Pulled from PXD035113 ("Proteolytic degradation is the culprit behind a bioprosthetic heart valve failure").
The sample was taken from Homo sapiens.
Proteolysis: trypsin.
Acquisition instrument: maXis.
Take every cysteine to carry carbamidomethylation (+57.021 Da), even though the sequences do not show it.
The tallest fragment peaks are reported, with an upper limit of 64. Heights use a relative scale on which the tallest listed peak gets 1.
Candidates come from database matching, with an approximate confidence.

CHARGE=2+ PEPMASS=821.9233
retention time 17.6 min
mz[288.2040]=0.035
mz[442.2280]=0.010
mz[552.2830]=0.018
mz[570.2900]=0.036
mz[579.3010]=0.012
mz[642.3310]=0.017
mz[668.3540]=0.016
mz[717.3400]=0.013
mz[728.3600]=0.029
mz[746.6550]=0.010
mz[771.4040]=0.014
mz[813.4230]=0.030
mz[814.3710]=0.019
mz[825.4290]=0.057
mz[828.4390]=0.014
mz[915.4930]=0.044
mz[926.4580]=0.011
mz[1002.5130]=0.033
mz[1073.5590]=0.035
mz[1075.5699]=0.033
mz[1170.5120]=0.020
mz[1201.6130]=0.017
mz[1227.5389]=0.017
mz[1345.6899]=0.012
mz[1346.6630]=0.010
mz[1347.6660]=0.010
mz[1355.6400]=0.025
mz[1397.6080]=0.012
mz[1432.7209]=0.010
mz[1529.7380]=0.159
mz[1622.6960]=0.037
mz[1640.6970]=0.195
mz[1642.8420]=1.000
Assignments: y2 (288.2040), b5 (442.2280), b7-18 (552.2830), b7 (570.2900), b9 (728.3600), precursor-17^2+ (813.4230), y9 (915.4930), b11 (926.4580), y10 (1002.5130), y11 (1073.5590), y13 (1201.6130), y15 (1345.6899), b16 (1355.6400), y16 (1432.7209), y17 (1529.7380), precursor (1642.8420)
Peptide candidates:
- LPSGSGAASPTGSAVDIR: 99%
Calculated monoisotopic mass: 1641.8322 Da | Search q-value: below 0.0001 | Protein: Neuroblast differentiation-associated protein AHNAK (AHNAK, Q09666) | Protein's organism: Homo sapiens | Measured neutral mass: 1641.832 Da